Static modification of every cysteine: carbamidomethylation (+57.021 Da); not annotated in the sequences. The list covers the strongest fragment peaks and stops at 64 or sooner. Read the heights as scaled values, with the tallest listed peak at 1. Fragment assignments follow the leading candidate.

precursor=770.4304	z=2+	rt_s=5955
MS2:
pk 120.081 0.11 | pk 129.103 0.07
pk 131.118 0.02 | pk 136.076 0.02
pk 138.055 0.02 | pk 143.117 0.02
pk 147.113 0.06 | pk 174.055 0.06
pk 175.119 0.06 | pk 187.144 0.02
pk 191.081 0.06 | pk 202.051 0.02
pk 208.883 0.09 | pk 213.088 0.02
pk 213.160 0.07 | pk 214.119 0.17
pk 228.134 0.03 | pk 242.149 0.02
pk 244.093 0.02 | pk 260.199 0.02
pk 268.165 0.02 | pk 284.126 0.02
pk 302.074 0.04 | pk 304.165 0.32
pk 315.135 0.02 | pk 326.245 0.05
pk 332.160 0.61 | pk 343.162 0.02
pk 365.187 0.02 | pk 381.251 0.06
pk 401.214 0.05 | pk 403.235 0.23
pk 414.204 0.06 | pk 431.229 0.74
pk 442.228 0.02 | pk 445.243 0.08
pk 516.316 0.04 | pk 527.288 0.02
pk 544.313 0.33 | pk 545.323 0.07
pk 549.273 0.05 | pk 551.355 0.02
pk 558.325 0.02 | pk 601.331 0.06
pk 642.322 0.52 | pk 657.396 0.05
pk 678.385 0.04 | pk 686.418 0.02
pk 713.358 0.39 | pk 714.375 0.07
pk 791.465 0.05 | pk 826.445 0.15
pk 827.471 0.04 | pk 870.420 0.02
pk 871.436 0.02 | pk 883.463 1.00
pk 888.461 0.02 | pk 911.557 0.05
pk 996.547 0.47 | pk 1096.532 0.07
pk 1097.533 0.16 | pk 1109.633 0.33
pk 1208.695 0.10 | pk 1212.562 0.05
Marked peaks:
- y_1 +R, 175.119
- y_2 +E, 304.165
- y_3 +P, 401.214
- y_6 +PGS, 642.322
- y_7 +A, 713.358
- y_8 +I, 826.445
- y_9 +G, 883.463
- y_10 +I, 996.547
- y_11 +L, 1109.633
- y_12 +V, 1208.695
- b_2 +W[+31.9898]L, 332.160
- b_3 +V, 431.229
- b_4 +L, 544.313
- b_5 +I, 657.396
- a_1, 191.081
- a_3, 403.235
- a_4, 516.316
- internal LV, 213.160
- internal GIA, 242.149
- internal LVL, 326.245
Best candidate: W[+31.9898]LVLIGIAPGSPER - 90%
Elemental formula: C71H114N18O20 | Precursor error: +0.4 ppm | Cleavages seen: 10 of 13 | Order not fixed by the main ion series: W1-L2, P9-S11

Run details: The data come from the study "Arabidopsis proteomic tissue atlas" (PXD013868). Sample source (organism): Arabidopsis thaliana. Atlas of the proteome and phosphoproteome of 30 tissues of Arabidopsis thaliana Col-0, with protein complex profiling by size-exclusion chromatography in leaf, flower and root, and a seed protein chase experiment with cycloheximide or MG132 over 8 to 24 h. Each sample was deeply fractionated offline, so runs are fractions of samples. Conditions of this sample: strain: Columbia-0; genotype: wild type. Digestion was done with trypsin. Instrument: Q Exactive HF (fragmentation by HCD).